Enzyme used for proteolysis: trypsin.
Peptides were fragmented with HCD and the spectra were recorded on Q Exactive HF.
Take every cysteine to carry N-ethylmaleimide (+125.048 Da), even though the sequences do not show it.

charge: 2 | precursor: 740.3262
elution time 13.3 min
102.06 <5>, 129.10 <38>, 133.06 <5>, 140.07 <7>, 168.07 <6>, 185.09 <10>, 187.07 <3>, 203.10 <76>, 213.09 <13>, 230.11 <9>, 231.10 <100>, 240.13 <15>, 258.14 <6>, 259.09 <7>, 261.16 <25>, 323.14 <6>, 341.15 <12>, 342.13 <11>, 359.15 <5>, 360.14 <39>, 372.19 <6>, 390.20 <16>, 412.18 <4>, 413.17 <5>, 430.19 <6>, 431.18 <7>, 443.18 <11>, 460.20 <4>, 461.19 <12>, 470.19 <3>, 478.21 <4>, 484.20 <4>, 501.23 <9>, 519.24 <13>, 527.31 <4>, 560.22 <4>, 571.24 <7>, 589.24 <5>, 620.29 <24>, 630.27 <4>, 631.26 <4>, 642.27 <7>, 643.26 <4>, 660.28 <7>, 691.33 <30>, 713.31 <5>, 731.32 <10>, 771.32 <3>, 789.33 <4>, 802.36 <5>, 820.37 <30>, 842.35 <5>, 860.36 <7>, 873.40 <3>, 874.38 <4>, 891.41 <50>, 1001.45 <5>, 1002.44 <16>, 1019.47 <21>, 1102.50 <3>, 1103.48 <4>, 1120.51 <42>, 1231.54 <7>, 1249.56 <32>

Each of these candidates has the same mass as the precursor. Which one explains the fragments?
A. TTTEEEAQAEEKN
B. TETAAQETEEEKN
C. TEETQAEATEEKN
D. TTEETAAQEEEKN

Candidate C: TEETQAEATEEKN. How many b and y ions match? 5 for A, 7 for B, 18 for C and 7 for D.

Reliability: 99%
Peaks accounted for: 231.10 is b2, 203.10 is a2, 891.41 is y8, 1120.51 is y10, 360.14 is b3, 1249.56 is y11, 820.37 is y7, 691.33 is y6, 261.16 is y2, 620.29 is y5, 1019.47 is y9, 1002.44 is y9-NH3, 390.20 is y3, 240.13 is int EK-H2O, 519.24 is y4, 213.09 is b2-H2O, 341.15 is int ETQ-H2O, 461.19 is b4, 443.18 is b4-H2O, 342.13 is b3-H2O, 731.32 is parent-H2O++, 501.23 is y4-H2O, 230.11 is int TQ, 431.18 is int EATE, 642.27 is b6-H2O, 1231.54 is y11-H2O, 660.28 is b6, 259.09 is int EE, 571.24 is b5-H2O, 860.36 is b8, 258.14 is int EK, 430.19 is int ETQA, 372.19 is y3-H2O, 359.15 is int ETQ, 802.36 is y7-H2O, 102.06 is imm(E), 1001.45 is y9-H2O, 842.35 is b8-H2O, 133.06 is y1, 589.24 is b5, 874.38 is y8-NH3, 789.33 is b7, 643.26 is b6-NH3, 1103.48 is y10-NH3, 771.32 is b7-H2O, 1102.50 is y10-H2O, 873.40 is y8-H2O